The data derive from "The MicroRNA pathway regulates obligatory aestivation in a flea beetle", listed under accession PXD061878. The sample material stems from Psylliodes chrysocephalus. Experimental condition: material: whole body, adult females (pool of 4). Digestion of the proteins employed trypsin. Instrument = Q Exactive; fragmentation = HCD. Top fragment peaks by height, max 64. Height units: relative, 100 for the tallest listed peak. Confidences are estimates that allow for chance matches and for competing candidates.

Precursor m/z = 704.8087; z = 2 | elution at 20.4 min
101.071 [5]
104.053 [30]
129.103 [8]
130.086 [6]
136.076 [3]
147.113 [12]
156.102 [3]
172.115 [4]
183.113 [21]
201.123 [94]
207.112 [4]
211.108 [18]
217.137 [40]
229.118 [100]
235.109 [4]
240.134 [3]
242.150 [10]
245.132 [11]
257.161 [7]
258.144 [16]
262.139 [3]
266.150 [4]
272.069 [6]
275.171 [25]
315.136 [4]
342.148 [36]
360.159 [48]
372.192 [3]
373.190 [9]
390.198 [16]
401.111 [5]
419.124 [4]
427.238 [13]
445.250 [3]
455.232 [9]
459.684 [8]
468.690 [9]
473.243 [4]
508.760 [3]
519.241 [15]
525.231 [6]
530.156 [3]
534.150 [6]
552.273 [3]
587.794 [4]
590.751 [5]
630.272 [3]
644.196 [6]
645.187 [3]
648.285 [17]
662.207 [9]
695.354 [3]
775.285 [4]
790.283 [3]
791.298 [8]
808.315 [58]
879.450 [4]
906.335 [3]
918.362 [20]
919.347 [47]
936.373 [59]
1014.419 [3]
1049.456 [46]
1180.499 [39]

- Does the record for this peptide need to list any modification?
  Yes, namely carbamidomethylation on C6.

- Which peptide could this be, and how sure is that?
  EVMIQC[+57.0215]EEDQK (secure)

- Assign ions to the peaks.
  - 101.07: Q immonium
- 104.05: M immonium
- 129.10: y1-18
- 130.09: y1-17
- 147.11: y1
- 201.12: a2
- 211.11: b2-18
- 217.14: int(MI-28)
- 229.12: b2
- 242.15: int(IQ)
- 245.13: int(MI)
- 257.16: y2-18
- 258.14: y2-17
- 275.17: y2
- 342.15: b3-18
- 360.16: b3
- 372.19: y3-18
- 373.19: int(MIQ)
- 390.20: y3
- 401.11: int(C[+57.0215]EE-18)
- 419.12: int(C[+57.0215]EE)
- 445.25: a4
- 455.23: b4-18
- 459.68: y7-18(2+)
- 468.69: y7(2+)
- 473.24: b4
- 519.24: y4
- 525.23: y8(2+)
- 534.15: int(C[+57.0215]EED)
- 590.75: y9(2+)
- 630.27: y5-18
- 648.29: y5
- 808.32: y6
- 918.36: y7-18
- 919.35: y7-17
- 936.37: y7
- 1049.46: y8
- 1180.50: y9

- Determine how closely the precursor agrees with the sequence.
  From the calculated m/z, 704.8078, an error of +1.3 ppm follows.

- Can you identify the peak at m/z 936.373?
  At m/z 936.373: y7, corresponding to the last 7 residues (QCEEDQK), charge 1+.

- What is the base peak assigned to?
  m/z 229.118 represents b2, namely the first 2 residues (EV), charge 1+.